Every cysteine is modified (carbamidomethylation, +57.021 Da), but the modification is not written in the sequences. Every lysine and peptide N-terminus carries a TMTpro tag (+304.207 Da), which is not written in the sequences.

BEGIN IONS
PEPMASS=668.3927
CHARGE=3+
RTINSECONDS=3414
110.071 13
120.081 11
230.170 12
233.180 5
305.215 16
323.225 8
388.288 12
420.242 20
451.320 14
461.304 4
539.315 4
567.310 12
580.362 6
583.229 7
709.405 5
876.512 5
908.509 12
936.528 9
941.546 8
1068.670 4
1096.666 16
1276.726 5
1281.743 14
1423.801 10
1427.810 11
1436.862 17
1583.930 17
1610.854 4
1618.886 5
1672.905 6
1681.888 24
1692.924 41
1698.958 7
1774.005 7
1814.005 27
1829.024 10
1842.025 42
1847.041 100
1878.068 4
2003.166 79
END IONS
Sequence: DFPKPTEEK (confidence 99%)
Modifications: only the fixed ones
Molecular formula: C73[13C]21H150N14[15N]6O26
Protein: ubiquitinyl hydrolase 1 (Usp38, D3Z8K5)
Location: 404-412
Residues the ladder does not order: P3-K4, P5-T6
What each peak is: 120.081 -> imm. F, 305.215 -> intact tag, 420.242 -> b(1), 451.320 -> y(1), 539.315 -> a(2), 567.310 -> b(2), 580.362 -> y(2), 709.405 -> y(3), 1068.670 -> a(4), 1096.666 -> b(4), 1423.801 -> b(7), 1436.862 -> y(7), 1583.930 -> y(8), 2003.166 -> precursor

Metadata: The sample was obtained from Rattus norvegicus. Conditions of this sample: material: hippocampus; time: young adult (8 weeks old at start); tmt mix: ethanol gavage and water gavage rats; fraction: 3. Cleaved with trypsin. The peptides were measured on Q Exactive HF.